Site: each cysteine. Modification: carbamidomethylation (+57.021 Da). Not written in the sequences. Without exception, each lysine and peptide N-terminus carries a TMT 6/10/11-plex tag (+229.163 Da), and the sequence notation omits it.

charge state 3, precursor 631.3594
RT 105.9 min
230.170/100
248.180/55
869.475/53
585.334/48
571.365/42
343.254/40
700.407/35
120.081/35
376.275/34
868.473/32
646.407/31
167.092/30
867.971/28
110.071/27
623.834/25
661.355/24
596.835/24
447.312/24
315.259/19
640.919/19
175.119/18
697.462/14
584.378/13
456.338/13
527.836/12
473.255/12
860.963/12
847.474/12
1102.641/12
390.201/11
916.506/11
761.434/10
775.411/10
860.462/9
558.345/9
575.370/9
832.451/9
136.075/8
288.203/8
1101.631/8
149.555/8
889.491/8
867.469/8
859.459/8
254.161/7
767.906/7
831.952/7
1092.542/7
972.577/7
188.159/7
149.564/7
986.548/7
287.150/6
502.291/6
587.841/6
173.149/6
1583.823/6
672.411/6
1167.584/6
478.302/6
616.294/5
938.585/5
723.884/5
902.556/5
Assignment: LLDEFRQDAQAK (0.99)
Modifications: only the fixed ones
Elemental formula: C78[13C]8H140N20[15N]2O25
Mass error: -0.3 ppm
Share of listed intensity explained: 47%
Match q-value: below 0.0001
Observed mass: 1891.056 Da
Explained peaks: 120.081 [imm(F)], 230.170 [cleaved tag], 315.259 [a1], 343.254 [b1], 376.275 [y1], 447.312 [y2], 456.338 [b2], 502.291 [b6 2+], 558.345 [y3-NH3], 571.365 [b3], 575.370 [y3], 596.835 [y8 2+], 623.834 [b8 2+], 646.407 [y4], 661.355 [y9 2+], 672.411 [a4], 700.407 [b4], 761.434 [y5], 775.411 [y11 2+], 847.474 [b5], 889.491 [y6], 986.548 [b6-NH3]

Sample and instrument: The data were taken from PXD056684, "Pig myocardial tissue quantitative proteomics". The origin of the sample is Sus scrofa domesticus. Conditions of this sample: strain: Large White; material: myocardial tissue. The proteins were cleaved with trypsin. Spectra were recorded on Orbitrap Fusion using HCD fragmentation.